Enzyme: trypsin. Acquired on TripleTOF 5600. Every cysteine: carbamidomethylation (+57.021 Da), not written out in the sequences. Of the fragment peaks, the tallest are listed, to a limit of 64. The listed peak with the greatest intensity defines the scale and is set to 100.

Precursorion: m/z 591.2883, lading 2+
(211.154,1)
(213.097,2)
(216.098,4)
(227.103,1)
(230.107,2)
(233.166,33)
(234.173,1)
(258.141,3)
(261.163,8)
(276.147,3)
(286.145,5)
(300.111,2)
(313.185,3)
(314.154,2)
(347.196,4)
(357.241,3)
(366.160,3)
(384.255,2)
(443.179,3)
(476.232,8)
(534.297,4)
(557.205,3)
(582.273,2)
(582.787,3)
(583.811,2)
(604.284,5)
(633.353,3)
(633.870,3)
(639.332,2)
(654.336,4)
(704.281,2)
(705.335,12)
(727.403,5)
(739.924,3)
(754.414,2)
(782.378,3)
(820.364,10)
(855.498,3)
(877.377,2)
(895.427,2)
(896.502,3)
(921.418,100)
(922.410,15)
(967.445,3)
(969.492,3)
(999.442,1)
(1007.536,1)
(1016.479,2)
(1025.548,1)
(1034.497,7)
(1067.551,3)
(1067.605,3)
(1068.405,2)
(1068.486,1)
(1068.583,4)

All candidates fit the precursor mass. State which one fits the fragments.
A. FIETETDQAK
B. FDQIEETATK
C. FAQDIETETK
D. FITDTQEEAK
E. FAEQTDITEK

Selected: D, FITDTQEEAK.

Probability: 99%
Annotation: a2 (233.166); b2 (261.163); y3 (347.196); y4 (476.232); precursor-H2O²⁺ (582.273); y5 (604.284); y6 (705.335); y7 (820.364); y8 (921.418); y9-H2O (1016.479); y9 (1034.497)